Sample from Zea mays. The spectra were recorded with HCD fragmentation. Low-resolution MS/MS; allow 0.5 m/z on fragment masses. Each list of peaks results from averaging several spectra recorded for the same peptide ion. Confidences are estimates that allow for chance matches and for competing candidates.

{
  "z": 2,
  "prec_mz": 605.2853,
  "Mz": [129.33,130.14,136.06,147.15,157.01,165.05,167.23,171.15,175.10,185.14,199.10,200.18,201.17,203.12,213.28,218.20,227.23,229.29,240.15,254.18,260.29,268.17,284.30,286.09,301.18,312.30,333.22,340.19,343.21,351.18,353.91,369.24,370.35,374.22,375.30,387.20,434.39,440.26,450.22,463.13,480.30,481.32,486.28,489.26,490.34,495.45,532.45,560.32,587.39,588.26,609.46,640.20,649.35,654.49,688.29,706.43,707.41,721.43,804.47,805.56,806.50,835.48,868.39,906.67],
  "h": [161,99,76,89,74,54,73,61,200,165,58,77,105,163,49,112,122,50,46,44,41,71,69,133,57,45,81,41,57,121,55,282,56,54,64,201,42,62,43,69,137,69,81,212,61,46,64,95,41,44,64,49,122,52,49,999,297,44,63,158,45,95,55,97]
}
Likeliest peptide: DSTTVPEFDAK
Assignment confidence: near certain
Also possible: -
Calculated monoisotopic mass: 1208.5561 Da; Matched intensity: 48%; Bond coverage: 8 of 10
Assigned peaks:
  147.15 y1
  175.10 a2
  185.14 b2-H2O
  200.18 y2-H2O
  201.17 y2-NH3
  203.12 b2
  218.20 y2
  286.09 b3-H2O
  333.22 y3
  387.20 b4-H2O
  480.30 y4
  486.28 b5-H2O
  609.46 y5
  688.29 y6-H2O
  706.43 y6
  707.41 y6 13C
  805.56 y7
  806.50 y7 13C